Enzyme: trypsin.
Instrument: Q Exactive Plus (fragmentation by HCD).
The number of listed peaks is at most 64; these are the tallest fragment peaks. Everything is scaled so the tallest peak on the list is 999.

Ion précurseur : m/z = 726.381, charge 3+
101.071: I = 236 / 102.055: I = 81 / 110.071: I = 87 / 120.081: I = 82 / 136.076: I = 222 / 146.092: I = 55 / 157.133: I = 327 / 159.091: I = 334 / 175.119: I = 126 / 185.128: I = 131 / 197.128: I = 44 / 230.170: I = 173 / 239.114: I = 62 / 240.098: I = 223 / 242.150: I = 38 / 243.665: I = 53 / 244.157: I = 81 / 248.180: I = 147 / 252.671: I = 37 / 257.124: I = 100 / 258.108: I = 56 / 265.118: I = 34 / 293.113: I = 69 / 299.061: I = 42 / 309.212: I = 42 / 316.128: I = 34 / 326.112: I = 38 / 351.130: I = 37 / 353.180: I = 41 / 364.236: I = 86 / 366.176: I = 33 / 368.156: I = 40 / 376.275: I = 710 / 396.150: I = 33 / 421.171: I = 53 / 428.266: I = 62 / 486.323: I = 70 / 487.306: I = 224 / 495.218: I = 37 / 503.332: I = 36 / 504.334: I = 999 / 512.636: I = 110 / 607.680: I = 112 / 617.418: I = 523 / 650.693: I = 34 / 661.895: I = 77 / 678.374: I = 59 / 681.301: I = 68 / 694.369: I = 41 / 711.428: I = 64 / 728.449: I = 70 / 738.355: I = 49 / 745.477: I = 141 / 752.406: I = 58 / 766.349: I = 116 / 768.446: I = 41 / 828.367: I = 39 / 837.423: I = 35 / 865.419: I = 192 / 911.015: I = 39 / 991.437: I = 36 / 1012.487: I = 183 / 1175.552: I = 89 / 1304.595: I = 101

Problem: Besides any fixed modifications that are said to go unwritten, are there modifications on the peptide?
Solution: Yes, the peptide has a TMT 6/10/11-plex tag on K15.

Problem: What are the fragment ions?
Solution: 376.28 is y1, 504.33 is y2, 252.67 is y2^2+, 617.42 is y3, 309.21 is y3^2+, 745.48 is y4, 185.13 is b2, 766.35 is b6, 865.42 is b7, 1012.49 is b8, 1175.55 is b9, 1304.60 is b10, 486.32 is y2-H2O, 487.31 is y2-NH3, 244.16 is y2-NH3^2+, 728.45 is y4-NH3, 157.13 is a2, 738.36 is a6, 837.42 is a7, 240.10 is internal EQ-H2O, 242.15 is internal QL, 257.12 is internal QQ, 258.11 is internal EQ, 265.12 is internal YE-CO, 293.11 is internal YE, 316.13 is internal WE, 366.18 is internal EHV, 396.15 is internal EEH, 421.17 is internal YEQ, 495.22 is internal EEHV, 101.07 is immonium Q, 102.06 is immonium E, 110.07 is immonium H, 120.08 is immonium F, 136.08 is immonium Y, 159.09 is immonium W, 230.17 is intact tag

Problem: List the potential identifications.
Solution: ALWEEHVFYEQQLQK(tmt)
Probability: 0.99

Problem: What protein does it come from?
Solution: DUF465 domain-containing protein (DQK91_12040, A0A6P1ZIU7), residues 21 to 35.

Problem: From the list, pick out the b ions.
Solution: b2, b6, b7, b8, b9 and b10.

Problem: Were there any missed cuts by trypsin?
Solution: The peptide contains none.

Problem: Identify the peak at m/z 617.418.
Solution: The peak at m/z 617.418 is the ion y3, which here means the last 3 residues (LQK), charge 1+.